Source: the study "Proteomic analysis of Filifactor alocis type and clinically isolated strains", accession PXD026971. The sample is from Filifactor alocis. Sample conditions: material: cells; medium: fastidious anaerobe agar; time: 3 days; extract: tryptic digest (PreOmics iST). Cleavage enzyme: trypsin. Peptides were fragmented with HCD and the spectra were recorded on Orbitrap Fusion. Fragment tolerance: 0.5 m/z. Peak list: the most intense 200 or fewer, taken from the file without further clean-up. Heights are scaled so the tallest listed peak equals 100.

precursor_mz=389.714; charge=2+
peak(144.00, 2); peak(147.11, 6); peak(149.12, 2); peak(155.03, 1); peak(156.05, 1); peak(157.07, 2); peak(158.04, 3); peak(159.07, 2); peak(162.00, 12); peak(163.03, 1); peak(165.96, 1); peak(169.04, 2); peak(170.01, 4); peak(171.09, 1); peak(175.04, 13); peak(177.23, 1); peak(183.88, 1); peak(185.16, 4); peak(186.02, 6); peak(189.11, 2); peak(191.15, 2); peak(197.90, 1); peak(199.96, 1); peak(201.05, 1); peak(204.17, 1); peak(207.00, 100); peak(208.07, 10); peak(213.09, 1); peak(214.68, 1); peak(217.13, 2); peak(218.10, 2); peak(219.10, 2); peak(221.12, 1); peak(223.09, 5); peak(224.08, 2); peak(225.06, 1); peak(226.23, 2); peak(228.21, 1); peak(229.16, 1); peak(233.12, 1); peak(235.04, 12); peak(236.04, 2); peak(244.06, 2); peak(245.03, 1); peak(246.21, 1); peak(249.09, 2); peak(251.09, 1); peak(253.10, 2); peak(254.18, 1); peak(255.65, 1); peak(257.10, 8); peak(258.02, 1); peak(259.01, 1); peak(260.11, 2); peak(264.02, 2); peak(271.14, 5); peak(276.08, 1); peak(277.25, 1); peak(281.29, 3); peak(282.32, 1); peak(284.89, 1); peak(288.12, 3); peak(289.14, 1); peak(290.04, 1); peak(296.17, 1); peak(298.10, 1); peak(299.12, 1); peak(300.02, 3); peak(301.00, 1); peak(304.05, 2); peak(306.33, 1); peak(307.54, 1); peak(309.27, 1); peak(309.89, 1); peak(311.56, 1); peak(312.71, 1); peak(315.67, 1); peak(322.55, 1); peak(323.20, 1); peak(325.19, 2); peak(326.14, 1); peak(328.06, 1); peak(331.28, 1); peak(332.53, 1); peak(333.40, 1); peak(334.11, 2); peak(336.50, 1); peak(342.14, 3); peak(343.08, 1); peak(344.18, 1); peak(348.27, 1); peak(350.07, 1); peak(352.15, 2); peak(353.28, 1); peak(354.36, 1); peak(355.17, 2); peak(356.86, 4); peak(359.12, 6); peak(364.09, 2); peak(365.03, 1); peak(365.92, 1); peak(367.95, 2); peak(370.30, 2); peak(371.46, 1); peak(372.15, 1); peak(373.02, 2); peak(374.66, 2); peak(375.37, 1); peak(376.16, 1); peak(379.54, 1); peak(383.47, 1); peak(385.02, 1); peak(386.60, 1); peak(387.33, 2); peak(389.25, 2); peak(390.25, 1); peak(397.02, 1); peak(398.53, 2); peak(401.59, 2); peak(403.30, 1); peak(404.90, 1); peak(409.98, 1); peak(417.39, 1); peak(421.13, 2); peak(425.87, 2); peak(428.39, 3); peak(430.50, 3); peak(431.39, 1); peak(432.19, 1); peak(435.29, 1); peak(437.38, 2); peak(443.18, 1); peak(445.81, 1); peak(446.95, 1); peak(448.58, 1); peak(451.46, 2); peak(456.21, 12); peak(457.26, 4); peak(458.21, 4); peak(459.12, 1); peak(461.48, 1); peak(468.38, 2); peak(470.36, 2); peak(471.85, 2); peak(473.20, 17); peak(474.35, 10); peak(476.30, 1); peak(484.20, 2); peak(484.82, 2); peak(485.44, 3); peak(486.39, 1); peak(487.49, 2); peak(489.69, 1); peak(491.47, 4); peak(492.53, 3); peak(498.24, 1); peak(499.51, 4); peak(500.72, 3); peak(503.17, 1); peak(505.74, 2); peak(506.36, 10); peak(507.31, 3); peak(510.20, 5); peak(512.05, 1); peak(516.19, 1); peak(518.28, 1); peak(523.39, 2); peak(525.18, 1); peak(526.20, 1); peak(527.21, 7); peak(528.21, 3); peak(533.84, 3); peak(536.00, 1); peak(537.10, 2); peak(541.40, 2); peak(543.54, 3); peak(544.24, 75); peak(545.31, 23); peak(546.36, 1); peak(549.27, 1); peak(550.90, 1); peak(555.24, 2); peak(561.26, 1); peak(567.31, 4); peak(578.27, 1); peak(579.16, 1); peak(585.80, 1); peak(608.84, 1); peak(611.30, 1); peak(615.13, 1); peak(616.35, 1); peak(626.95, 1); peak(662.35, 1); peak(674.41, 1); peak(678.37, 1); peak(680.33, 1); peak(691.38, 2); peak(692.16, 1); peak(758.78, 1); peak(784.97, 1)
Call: SFANALR - secure
Matched intensity: 46% | Cleavages seen: 4 of 6 | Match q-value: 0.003 | Protein: Twitching motility protein (HMPREF0389_00425, D6GS69) | Location: 185-191 | Precursor neutral mass: 777.413 Da | Order not shown by the fragments: S1-F2, A5-L6
Peaks accounted for: y1-NH3 at 158.04, y1 at 175.04, a2 at 207.00, b2 at 235.04, y2-NH3 at 271.14, y3-NH3 at 342.14, y3 at 359.12, y4-NH3 at 456.21, y4-NH3 iso1 at 457.26, y4 at 473.20, y5-NH3 at 527.21, y5-NH3 iso1 at 528.21, y5 at 544.24, y5 iso1 at 545.31